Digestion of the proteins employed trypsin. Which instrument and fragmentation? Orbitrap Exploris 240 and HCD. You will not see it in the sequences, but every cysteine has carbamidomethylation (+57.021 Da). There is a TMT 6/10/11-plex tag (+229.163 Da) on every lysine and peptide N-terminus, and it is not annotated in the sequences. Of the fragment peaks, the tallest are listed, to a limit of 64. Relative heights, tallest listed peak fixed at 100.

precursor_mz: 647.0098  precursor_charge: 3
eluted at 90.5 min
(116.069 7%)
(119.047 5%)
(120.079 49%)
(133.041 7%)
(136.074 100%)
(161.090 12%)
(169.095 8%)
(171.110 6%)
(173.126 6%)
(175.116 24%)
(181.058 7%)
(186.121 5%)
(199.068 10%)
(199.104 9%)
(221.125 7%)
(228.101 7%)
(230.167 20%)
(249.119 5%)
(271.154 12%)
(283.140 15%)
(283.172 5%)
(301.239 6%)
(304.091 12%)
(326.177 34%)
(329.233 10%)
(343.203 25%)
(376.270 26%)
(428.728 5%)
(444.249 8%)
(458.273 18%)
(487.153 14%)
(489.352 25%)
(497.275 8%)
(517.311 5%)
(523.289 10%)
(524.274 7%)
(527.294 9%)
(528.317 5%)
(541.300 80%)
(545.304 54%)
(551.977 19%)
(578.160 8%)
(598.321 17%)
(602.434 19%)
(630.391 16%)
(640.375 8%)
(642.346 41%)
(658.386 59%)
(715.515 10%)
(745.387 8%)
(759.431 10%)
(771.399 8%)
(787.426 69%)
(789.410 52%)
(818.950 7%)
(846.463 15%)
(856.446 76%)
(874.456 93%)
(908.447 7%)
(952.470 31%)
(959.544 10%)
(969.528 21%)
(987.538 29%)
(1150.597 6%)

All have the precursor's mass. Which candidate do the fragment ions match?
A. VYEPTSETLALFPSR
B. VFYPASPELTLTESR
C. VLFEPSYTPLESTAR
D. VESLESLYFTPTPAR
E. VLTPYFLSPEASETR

D; VESLESLYFTPTPAR. How many b and y ions does each candidate match? 2 for A, 3 for B, 3 for C, 16 for D and 2 for E.

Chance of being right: 0.99
What each peak is: 175.116 y1 +R, 343.203 y3 +PA, 444.249 y4 +T, 541.300 y5 +P, 271.154 y5++, 642.346 y6 +T, 789.410 y7 +F, 952.470 y8 +Y, 329.233 b1 +V, 458.273 b2 +E, 545.304 b3 +S, 658.386 b4 +L, 787.426 b5 +E, 874.456 b6 +S, 987.538 b7 +L, 1150.597 b8 +Y, 326.177 y3-NH3, 523.289 y5-H2O, 524.274 y5-NH3, 771.399 y7-H2O, 527.294 b3-H2O, 640.375 b4-H2O, 856.446 b6-H2O, 969.528 b7-H2O, 301.239 a1, 517.311 a3, 630.391 a4, 759.431 a5, 846.463 a6, 959.544 a7, 169.095 PA internal, 171.110 TP-CO internal, 199.104 TP internal, 221.125 FT-CO internal, 249.119 FT internal, 120.079 immonium F, 136.074 immonium Y, 230.167 intact tag